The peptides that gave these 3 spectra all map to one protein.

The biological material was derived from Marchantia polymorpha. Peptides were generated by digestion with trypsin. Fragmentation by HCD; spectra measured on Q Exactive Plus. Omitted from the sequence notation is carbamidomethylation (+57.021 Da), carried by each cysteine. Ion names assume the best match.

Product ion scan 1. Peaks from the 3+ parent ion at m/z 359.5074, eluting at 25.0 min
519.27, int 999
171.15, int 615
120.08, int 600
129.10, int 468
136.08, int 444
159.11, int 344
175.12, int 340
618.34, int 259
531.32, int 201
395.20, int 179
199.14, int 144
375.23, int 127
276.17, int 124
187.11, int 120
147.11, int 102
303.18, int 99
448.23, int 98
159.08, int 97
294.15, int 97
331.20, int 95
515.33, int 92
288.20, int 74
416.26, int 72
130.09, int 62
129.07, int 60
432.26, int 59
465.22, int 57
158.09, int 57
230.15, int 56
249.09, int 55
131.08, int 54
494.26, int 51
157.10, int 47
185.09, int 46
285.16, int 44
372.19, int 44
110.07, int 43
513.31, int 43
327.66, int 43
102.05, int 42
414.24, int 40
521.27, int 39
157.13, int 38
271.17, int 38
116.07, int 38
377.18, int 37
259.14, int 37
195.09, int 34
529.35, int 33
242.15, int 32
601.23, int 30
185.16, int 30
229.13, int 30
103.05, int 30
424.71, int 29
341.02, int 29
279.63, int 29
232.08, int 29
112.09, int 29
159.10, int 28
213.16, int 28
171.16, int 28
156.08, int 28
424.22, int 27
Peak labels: 147.11 (y_1 +K); 294.15 (y_2 +M(ox)); 395.20 (y_3 +T); 279.63 (y_4++ +Y); 465.22 (y_8++); 276.17 (b_2 +FK); 129.10 (y_1-H2O); 130.09 (y_1-NH3); 230.15 (y_2-CH4SO); 331.20 (y_3-CH4SO); 377.18 (y_3-H2O); 494.26 (y_4-CH4SO); 372.19 (int(KAGD)); 120.08 (imm F); 136.08 (imm Y)
Putative peptide: FKAGDYTM(ox)K (confident)

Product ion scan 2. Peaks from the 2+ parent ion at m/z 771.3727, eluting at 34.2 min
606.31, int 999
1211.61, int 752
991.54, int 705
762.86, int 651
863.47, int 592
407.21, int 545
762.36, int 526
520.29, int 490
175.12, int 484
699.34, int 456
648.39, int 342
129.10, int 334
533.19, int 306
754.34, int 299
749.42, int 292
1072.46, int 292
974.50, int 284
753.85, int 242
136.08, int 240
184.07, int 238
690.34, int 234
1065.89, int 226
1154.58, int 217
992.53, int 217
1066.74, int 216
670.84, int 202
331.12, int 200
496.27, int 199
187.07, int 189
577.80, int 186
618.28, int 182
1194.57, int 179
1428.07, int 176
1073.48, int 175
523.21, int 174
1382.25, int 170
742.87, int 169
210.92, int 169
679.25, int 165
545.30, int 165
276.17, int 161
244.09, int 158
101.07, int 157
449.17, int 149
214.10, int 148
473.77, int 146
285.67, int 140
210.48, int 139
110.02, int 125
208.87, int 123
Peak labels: 175.12 (y_1 +R); 276.17 (y_2 +T); 407.21 (y_3 +M); 520.29 (y_4 +L); 648.39 (y_5 +K); 749.42 (y_6 +T); 863.47 (y_7 +N); 991.54 (y_8 +Q); 496.27 (y_8++); 1154.58 (y_9 +Y); 577.80 (y_9++); 1211.61 (y_10 +G); 606.31 (y_10++); 670.84 (y_11++ +E); 699.34 (y_12++ +G); 742.87 (y_13++ +S); 331.12 (b_4); 974.50 (y_8-NH3); 1194.57 (y_10-NH3); 690.34 (y_12-H2O++); 184.07 (b_3-H2O); 533.19 (b_6-H2O); 762.36 (parent-H2O++); 762.86 (parent-NH3++); 187.07 (int(GE)); 244.09 (int(GEG)); 101.07 (imm Q); 136.08 (imm Y)
Putative peptide: GSGEGYQNTKLMTR (confident)

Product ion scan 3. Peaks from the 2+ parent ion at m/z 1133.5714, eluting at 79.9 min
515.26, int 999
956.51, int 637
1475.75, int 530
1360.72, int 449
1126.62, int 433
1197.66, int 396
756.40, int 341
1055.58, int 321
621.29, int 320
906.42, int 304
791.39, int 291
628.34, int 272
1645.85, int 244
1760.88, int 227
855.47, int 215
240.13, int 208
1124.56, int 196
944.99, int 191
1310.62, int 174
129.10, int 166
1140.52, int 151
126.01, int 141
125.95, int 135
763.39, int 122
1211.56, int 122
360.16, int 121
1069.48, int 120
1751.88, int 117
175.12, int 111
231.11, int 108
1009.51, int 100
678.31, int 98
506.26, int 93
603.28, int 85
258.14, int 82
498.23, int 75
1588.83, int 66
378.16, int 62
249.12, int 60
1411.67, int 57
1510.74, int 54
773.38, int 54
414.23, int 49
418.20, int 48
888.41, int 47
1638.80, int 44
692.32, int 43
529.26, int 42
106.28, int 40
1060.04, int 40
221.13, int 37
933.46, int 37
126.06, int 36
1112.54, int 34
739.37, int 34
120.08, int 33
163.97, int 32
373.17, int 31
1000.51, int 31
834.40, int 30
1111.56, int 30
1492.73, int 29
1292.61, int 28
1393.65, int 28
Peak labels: 175.12 (y_1 +R); 418.20 (y_4 +GGE); 515.26 (y_5 +P); 628.34 (y_6 +L); 756.40 (y_7 +Q); 855.47 (y_8 +V); 956.51 (y_9 +T); 1055.58 (y_10 +V); 1126.62 (y_11 +A); 1197.66 (y_12 +A); 1360.72 (y_13 +Y); 1475.75 (y_14 +D); 1588.83 (y_15 +I); 1645.85 (y_16 +G); 1760.88 (y_17 +D); 944.99 (y_18++ +K); 1009.51 (y_19++ +E); 1060.04 (y_20++ +T); 249.12 (b_2 +FT); 378.16 (b_3 +E); 506.26 (b_4 +K); 621.29 (b_5 +D); 678.31 (b_6 +G); 791.39 (b_7 +I); 906.42 (b_8 +D); 1069.48 (b_9 +Y); 1140.52 (b_10 +A); 1211.56 (b_11 +A); 1310.62 (b_12 +V); 1411.67 (b_13 +T); 1510.74 (b_14 +V); 1638.80 (b_15 +Q); 1751.88 (b_16 +L); 498.23 (y_5-NH3); 739.37 (y_7-NH3); 1000.51 (y_19-H2O++); 231.11 (b_2-H2O); 360.16 (b_3-H2O); 603.28 (b_5-H2O); 773.38 (b_7-H2O); 888.41 (b_8-H2O); 1292.61 (b_12-H2O); 1492.73 (b_14-H2O); 221.13 (a_2); 763.39 (a_7); 1124.56 (parent-H2O++); 240.13 (int(EK-H2O)); 258.14 (int(EK)); 373.17 (int(EKD)); 414.23 (int(KDGI)); 120.08 (imm F)
Putative peptide: FTEKDGIDYAAVTVQLPGGER (confident)

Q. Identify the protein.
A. 33 kDa subunit of oxygen evolving system of photosystem II (AXG93_4295s1910, A0A176WD99).

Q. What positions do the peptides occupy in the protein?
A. FKAGDYTMK (123-131), GSGEGYQNTKLMTR (150-163), FTEKDGIDYAAVTVQLPGGER (185-205).

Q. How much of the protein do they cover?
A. Sequence coverage is 13% (44 of 329 residues).